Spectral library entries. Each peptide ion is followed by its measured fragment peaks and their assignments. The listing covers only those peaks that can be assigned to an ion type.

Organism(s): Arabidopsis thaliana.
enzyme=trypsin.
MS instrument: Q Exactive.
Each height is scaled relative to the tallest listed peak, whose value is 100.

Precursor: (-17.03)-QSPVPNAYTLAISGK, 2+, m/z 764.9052
mass=395.195, intensity=5, label=b4
mass=475.292, intensity=11, label=y5
mass=547.254, intensity=2, label=int PNAYT
mass=559.299, intensity=7, label=y11-17^2
mass=567.812, intensity=48, label=y11^2
mass=588.375, intensity=9, label=y6
mass=642.324, intensity=2, label=int PVPNAY
mass=660.335, intensity=4, label=int PNAYTL
mass=677.328, intensity=8, label=b7
mass=689.419, intensity=21, label=y7
mass=852.484, intensity=22, label=y8
mass=923.521, intensity=27, label=y9
mass=1037.564, intensity=24, label=y10
mass=1117.583, intensity=8, label=y11-17
mass=1134.616, intensity=100, label=y11
Assignment confidence: firm

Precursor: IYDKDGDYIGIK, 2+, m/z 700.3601
mass=392.189, intensity=8, label=b3
mass=430.302, intensity=7, label=y4
mass=504.771, intensity=22, label=y9^2
mass=522.219, intensity=3, label=int YDKD
mass=553.273, intensity=4, label=y10-18^2
mass=562.284, intensity=31, label=y10^2
mass=593.365, intensity=16, label=y5
mass=635.308, intensity=11, label=b5
mass=643.820, intensity=56, label=y11^2
mass=692.328, intensity=4, label=b6
mass=765.413, intensity=28, label=y7
mass=789.344, intensity=4, label=b7-18
mass=807.352, intensity=16, label=b7
mass=862.431, intensity=8, label=y8-18
mass=880.444, intensity=70, label=y8
mass=970.422, intensity=12, label=b8
mass=1008.539, intensity=36, label=y9
mass=1083.494, intensity=5, label=b9
mass=1105.541, intensity=7, label=y10-18
mass=1123.565, intensity=100, label=y10
mass=1140.519, intensity=21, label=b10
mass=1286.632, intensity=33, label=y11
Assignment confidence: firm